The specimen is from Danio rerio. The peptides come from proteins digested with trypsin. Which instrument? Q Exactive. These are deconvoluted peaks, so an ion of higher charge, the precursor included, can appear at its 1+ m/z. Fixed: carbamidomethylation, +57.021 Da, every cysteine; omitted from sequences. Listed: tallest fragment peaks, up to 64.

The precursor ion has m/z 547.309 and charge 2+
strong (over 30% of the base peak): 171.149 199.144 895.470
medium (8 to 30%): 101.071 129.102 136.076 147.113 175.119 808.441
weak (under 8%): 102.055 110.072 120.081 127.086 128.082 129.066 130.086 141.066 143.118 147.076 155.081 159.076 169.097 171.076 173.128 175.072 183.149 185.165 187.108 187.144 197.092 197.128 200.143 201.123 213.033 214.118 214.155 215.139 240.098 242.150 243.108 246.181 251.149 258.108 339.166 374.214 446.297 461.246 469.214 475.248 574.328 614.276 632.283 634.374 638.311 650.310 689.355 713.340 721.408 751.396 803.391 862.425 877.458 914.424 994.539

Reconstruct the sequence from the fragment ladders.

Precursor record: m/z 547.309 | charge 2+ | neutral mass 1092.603 Da.

In the y series, reading runs from the C-terminus and begins at water plus a proton (19.018):
y1 147.113: +128.095 = K
y2 246.181: +99.068 = V
y4 446.297: +200.116 = a gap, perhaps L/I + S, or T + V
y6 634.374: +188.077 = a gap, perhaps G + M, or S + T
y7 721.408: +87.034 = S
y8 808.441: +87.033 = S
y9 895.470: +87.029 = S
y10 994.539: +99.069 = V
What remains between the final y ion and the whole peptide (MH+)? 99.07 = V

Reading, N- to C-terminus: VVSSS[188.077 Da][200.116 Da]VK (unresolved stretches are given as masses).

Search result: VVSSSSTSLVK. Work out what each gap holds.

Gap 188.077 -> ST (188.080)
Gap 200.116 -> SL (200.116)
Peptide mass: 1092.603 Da (calculated).

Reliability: 99%
Identified fragments:
| m/z | ion |
|---|---|
| 147.113 | y1 |
| 246.181 | y2 |
| 446.297 | y4 |
| 634.374 | y6 |
| 721.408 | y7 |
| 808.441 | y8 |
| 895.470 | y9 |
| 994.539 | y10 |
| 199.144 | b2 |
| 129.102 | y1-H2O |
| 130.086 | y1-NH3 |
| 877.458 | y9-H2O |
| 171.149 | a2 |
| 147.076 | int SS-CO |
| 169.097 | int VS-H2O |
| 173.128 | int SL-CO |
| 175.072 | int SS |
| 187.108 | int VS |
| 201.123 | int SL |